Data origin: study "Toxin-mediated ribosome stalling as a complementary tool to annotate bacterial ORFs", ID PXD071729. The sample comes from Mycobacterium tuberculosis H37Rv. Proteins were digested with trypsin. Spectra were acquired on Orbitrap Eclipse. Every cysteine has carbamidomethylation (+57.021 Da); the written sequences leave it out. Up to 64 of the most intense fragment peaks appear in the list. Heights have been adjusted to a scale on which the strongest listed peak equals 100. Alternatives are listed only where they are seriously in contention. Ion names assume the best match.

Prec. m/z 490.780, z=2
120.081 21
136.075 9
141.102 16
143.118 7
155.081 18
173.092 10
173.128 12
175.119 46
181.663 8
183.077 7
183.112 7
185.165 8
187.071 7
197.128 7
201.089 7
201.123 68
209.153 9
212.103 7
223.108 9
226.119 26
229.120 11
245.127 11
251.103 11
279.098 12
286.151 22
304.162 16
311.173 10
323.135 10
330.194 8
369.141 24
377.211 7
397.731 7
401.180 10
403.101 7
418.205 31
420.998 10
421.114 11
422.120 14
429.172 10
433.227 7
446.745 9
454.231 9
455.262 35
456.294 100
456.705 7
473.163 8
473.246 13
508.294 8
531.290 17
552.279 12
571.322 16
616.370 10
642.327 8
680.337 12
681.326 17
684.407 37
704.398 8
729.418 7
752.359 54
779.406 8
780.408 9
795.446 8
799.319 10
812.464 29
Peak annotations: 175.119: y1 +R, 456.294: y4 +PAL, 571.322: y5 +D, 684.407: y6 +L, 812.464: y7 +Q, 455.262: y8++ +P, 795.446: y7-NH3, 397.731: y7-H2O++, 446.745: y8-NH3++, 141.102: a2, 454.231: int(PQLD)
Peptide matches: {"APQLDPALR": "99%"}
Formula: C43H73N13O13
Monoisotopic mass: 979.5451 Da
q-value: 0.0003
Precursor neutral mass: 979.545 Da
Order not shown by the fragments: P6-L8